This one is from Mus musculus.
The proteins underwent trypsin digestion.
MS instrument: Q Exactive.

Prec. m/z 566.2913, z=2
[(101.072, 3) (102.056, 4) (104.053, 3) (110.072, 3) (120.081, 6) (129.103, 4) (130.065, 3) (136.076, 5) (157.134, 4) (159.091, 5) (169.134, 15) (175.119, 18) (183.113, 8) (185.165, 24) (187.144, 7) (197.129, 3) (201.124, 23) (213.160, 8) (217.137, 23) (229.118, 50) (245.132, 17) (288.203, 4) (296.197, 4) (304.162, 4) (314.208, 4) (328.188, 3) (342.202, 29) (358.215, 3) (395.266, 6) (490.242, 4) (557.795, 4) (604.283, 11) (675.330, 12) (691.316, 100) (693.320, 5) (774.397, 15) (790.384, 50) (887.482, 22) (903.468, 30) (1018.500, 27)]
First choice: LDLVSNWER (secure, 99%)
Modified residues: none
Bonds covered: 8 of 8
Protein match: Spectrin alpha chain, erythrocytic 1 (Spta1, P08032)
Organism: Mus musculus
Precursor neutral mass: 1130.568 Da
Stretches of unproven order: none
Fragment assignments: 175.119 -> y1; 304.162 -> y2; 490.242 -> y3; 604.283 -> y4; 691.316 -> y5; 790.384 -> y6; 903.468 -> y7; 1018.500 -> y8; 229.118 -> b2; 342.202 -> b3; 201.124 -> a2; 314.208 -> a3; 185.165 -> internal LV-CO; 213.160 -> internal LV; 328.188 -> internal DLV; 102.056 -> immonium E; 159.091 -> immonium W